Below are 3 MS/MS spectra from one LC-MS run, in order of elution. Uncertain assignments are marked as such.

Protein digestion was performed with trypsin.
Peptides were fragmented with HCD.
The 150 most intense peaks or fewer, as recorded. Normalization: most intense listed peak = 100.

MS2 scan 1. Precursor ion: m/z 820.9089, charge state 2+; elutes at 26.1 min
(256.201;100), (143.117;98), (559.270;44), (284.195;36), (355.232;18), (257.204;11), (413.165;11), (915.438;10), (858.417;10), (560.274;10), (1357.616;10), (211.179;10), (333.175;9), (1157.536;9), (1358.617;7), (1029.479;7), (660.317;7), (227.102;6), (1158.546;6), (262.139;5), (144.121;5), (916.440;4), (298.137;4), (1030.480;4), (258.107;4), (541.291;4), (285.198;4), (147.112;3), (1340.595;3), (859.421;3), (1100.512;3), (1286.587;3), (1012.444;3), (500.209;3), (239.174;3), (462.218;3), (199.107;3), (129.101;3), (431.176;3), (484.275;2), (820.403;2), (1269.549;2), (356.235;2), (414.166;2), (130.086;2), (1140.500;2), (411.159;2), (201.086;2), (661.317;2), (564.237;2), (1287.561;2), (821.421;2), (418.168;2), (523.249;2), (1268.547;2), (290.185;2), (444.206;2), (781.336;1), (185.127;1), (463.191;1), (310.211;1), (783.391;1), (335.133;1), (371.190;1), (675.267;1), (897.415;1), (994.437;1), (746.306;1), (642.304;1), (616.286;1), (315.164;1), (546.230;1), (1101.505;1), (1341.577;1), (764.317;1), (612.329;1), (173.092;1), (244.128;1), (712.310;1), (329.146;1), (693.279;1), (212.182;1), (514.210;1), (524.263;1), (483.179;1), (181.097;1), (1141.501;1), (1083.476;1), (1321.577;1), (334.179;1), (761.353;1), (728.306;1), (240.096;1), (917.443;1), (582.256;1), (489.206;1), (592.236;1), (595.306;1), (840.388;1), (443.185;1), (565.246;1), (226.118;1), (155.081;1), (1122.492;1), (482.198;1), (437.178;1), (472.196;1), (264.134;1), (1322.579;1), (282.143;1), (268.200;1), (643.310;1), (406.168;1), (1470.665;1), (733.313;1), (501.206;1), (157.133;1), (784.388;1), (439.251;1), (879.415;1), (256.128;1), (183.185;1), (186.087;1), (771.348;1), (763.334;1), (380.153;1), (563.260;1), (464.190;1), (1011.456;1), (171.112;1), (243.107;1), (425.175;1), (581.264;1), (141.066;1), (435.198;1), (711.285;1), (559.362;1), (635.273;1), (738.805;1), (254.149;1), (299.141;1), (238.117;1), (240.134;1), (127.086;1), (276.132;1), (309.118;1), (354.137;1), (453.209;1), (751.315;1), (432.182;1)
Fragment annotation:
* 147.112 = y1
* 262.139 = y2
* 333.175 = y3
* 462.218 = y4
* 559.270 = y5
* 660.317 = y6
* 858.417 = y8
* 915.438 = y9
* 1029.479 = y10
* 1100.512 = y11
* 1157.536 = y12
* 1286.587 = y13
* 1357.616 = y14
* 171.112 = b1
* 284.195 = b2
* 355.232 = b3
* 484.275 = b4
* 541.291 = b5
* 612.329 = b6
* 783.391 = b8
* 129.101 = y1-H2O
* 130.086 = y1-NH3
* 244.128 = y2-H2O
* 315.164 = y3-H2O
* 444.206 = y4-H2O
* 642.304 = y6-H2O
* 1012.444 = y10-NH3
* 1269.549 = y13-NH3
* 1340.595 = y14-NH3
* 143.117 = a1
* 256.201 = a2
* 127.086 = internal GP-CO
* 155.081 = internal GP
* 157.133 = internal IA-CO
* 173.092 = internal AE-CO
* 181.097 = internal PT-H2O
* 185.127 = internal IA
* 186.087 = internal AN
* 199.107 = internal PT
* 201.086 = internal AE
* 227.102 = internal PE
* 238.117 = internal GPT-H2O
* 240.096 = internal AEG-H2O
* 243.107 = internal GAN
* 256.128 = internal GPT
* 258.107 = internal AEG
* 298.137 = internal PEA
* 329.146 = internal AEGA
* 371.190 = internal IAEG
* 413.165 = internal PEAD
* 144.121 = a1 M+1
* 257.204 = a2 M+1
* 285.198 = b2 M+1
* 299.141 = internal PEA M+1
* 334.179 = y3 M+1
* 356.235 = b3 M+1
* 414.166 = internal PEAD M+1
* 560.274 = y5 M+1
* 643.310 = y6-H2O M+1
* 661.317 = y6 M+1
* 784.388 = b8 M+1
* 859.421 = y8 M+1
* 916.440 = y9 M+1
* 917.443 = y9 M+2
* 1030.480 = y10 M+1
* 1158.546 = y12 M+1
* 1358.617 = y14 M+1
Interpretation: (cam)-IIAEGANGPTTPEADK
Certainty: more likely than not
Alternatives: none

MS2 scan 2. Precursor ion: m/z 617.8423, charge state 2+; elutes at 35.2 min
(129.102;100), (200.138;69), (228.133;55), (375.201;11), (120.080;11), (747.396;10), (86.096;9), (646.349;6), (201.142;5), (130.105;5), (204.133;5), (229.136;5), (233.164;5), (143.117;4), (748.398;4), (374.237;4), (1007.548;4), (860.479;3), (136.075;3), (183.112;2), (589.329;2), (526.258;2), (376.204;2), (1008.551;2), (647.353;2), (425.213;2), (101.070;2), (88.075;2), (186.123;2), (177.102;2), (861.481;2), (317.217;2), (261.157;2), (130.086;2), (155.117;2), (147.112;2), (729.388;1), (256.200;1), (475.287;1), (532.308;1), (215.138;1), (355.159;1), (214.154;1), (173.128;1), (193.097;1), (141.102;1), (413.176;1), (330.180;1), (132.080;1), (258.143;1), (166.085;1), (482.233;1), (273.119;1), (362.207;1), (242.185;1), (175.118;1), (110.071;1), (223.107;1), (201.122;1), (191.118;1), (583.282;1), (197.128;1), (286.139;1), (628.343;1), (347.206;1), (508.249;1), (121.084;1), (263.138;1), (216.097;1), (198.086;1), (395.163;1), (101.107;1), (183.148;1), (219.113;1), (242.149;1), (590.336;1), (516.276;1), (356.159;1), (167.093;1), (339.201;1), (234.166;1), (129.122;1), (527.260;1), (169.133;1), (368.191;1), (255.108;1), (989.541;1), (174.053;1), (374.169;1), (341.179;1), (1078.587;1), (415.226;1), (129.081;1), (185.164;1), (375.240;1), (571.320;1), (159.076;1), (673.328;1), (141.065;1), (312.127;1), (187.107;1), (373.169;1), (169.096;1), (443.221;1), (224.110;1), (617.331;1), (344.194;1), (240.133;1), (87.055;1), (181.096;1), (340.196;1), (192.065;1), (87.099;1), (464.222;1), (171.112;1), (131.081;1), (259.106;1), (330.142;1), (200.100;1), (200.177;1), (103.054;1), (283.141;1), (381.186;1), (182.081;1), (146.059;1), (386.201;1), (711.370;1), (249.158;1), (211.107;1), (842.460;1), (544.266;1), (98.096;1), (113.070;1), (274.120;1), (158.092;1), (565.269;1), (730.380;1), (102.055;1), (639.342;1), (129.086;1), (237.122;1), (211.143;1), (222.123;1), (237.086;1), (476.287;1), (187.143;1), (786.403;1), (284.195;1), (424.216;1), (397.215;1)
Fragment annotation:
* 147.112 = y1
* 204.133 = y2
* 317.217 = y3
* 374.237 = y4
* 475.287 = y5
* 532.308 = y6
* 747.396 = y9
* 860.479 = y10
* 1007.548 = y11
* 1078.587 = y12
* 228.133 = b2
* 375.201 = b3
* 589.329 = b5
* 646.349 = b6
* 130.086 = y1-NH3
* 186.123 = y2-H2O
* 187.107 = y2-NH3
* 258.143 = y6-NH3²⁺
* 729.388 = y9-H2O
* 989.541 = y11-H2O
* 571.320 = b5-H2O
* 628.343 = b6-H2O
* 129.102 = a1
* 200.138 = a2
* 347.206 = a3
* 131.081 = internal TG-CO
* 141.065 = internal TG-H2O
* 143.117 = internal GL-CO
* 159.076 = internal TG
* 171.112 = internal GL
* 187.143 = internal IT-CO
* 191.118 = internal AF-CO
* 197.128 = internal IT-H2O
* 198.086 = internal TGG-H2O
* 215.138 = internal IT
* 216.097 = internal TGG
* 219.113 = internal AF
* 233.164 = internal FI-CO
* 261.157 = internal FI
* 273.119 = internal TGGG
* 344.194 = internal FIT-H2O
* 362.207 = internal FIT
* 86.096 = imm(L/I)
* 101.107 = imm(K)
* 120.080 = imm(F)
* 87.099 = imm(L/I) M+1
* 121.084 = imm(F) M+1
* 130.105 = a1 M+1
* 201.142 = a2 M+1
* 229.136 = b2 M+1
* 234.166 = internal FI-CO M+1
* 274.120 = internal TGGG M+1
* 375.240 = y4 M+1
* 376.204 = b3 M+1
* 476.287 = y5 M+1
* 590.336 = b5 M+1
* 647.353 = b6 M+1
* 748.398 = y9 M+1
* 861.481 = y10 M+1
* 1008.551 = y11 M+1
Interpretation: (cam)-VAFITGGGTGLGK
Certainty: more likely than not
Alternatives: none

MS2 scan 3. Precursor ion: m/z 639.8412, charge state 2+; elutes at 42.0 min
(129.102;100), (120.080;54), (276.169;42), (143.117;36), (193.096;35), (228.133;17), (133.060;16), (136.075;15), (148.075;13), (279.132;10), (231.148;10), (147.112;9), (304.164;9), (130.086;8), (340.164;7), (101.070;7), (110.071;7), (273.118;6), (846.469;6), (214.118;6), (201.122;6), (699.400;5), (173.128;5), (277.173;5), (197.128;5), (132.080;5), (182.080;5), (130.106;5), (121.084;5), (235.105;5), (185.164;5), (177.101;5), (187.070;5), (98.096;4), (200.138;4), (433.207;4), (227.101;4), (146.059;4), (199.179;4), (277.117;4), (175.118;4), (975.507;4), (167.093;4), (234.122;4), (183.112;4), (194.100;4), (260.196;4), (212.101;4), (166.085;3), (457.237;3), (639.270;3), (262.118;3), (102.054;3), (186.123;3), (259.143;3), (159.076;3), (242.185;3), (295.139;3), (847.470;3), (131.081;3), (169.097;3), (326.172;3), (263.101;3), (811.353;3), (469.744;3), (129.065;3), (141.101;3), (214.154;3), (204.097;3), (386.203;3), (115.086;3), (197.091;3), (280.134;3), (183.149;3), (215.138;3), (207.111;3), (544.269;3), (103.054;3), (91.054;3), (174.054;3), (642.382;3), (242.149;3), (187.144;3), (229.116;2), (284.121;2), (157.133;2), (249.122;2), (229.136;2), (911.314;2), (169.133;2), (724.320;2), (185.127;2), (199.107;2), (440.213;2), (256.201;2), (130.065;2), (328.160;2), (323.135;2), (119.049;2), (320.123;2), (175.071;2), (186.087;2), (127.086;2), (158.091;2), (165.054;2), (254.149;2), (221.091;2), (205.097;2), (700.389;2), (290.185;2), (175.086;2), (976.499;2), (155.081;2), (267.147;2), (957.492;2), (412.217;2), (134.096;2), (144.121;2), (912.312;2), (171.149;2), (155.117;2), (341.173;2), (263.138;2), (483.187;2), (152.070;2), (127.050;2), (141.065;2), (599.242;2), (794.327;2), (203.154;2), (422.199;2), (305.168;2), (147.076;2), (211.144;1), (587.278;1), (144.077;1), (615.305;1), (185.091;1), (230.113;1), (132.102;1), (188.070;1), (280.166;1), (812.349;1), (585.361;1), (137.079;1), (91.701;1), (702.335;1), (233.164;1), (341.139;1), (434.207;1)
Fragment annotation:
* 147.112 = y1
* 260.196 = y2
* 585.361 = y5
* 642.382 = y6
* 699.400 = y7
* 846.469 = y8
* 975.507 = y9
* 304.164 = b2
* 433.207 = b3
* 130.086 = y1-NH3
* 242.185 = y2-H2O
* 957.492 = y9-H2O
* 129.102 = a1
* 276.169 = a2
* 212.101 = internal GGP
* 262.118 = internal FGG
* 284.121 = internal GPE
* 326.172 = internal PEV
* 102.054 = imm(E)
* 120.080 = imm(F)
* 121.084 = imm(F) M+1
* 130.106 = a1 M+1
* 277.173 = a2 M+1
* 305.168 = b2 M+1
* 434.207 = b3 M+1
* 847.470 = y8 M+1
Interpretation: (cam)-VFEFGGPEVLK
Certainty: more likely than not
Alternatives: none